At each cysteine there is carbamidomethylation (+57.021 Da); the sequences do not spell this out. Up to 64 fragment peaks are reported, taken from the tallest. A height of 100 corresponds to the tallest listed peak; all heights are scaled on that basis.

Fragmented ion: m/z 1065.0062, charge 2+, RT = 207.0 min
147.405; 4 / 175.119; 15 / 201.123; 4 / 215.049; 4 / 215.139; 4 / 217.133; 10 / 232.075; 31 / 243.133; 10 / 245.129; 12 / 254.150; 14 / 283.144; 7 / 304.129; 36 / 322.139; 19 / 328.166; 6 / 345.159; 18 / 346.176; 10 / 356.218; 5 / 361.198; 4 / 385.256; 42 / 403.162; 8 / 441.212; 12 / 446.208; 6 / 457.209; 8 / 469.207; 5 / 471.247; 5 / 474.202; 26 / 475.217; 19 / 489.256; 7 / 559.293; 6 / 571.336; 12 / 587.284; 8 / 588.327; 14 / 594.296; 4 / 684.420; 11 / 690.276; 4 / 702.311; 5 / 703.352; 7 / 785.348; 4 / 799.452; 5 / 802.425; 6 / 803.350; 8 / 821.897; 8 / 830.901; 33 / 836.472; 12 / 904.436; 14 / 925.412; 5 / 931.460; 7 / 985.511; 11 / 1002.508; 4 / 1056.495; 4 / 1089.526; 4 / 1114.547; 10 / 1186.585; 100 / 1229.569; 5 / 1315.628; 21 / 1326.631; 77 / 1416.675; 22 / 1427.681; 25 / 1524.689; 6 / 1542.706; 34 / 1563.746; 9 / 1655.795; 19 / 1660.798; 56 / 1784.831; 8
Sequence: ASYFPFTEPSAEVDVQWR - near certain, 99%
Modified residues: none; Mass error: +3.6 ppm; Explained intensity: 50%; Bond coverage: 15 of 17; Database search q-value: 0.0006
Labelled peaks: y1 (175.12), y2 (361.20), y3 (489.26), y4 (588.33), y5 (703.35), y6 (802.43), y7 (931.46), y8 (1002.51), y9 (1089.53), y10 (1186.59), y11 (1315.63), y12 (1416.68), y13 (1563.75), y14 (1660.80), y14^2+ (830.90), y15^2+ (904.44), b3 (322.14), b4 (469.21), y3-H2O (471.25), y14-H2O^2+ (821.90), b3-H2O (304.13), b8-H2O (925.41), a4 (441.21), precursor-NH3^2+ (1056.50), internal FP-CO (217.13), internal FP (245.13), internal PFT-H2O (328.17), internal PFT (346.18), internal PFTE (475.22)

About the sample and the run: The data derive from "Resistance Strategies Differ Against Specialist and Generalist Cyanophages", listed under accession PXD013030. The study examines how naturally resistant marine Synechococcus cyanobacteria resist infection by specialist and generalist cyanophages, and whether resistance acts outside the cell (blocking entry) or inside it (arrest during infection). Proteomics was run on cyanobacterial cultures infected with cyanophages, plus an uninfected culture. Experimental condition: organism: Synechococcus; treatment: cyanophage infection. Proteins were proteolysed with trypsin. Mass spectrometer: Q Exactive. Fragmentation method: HCD.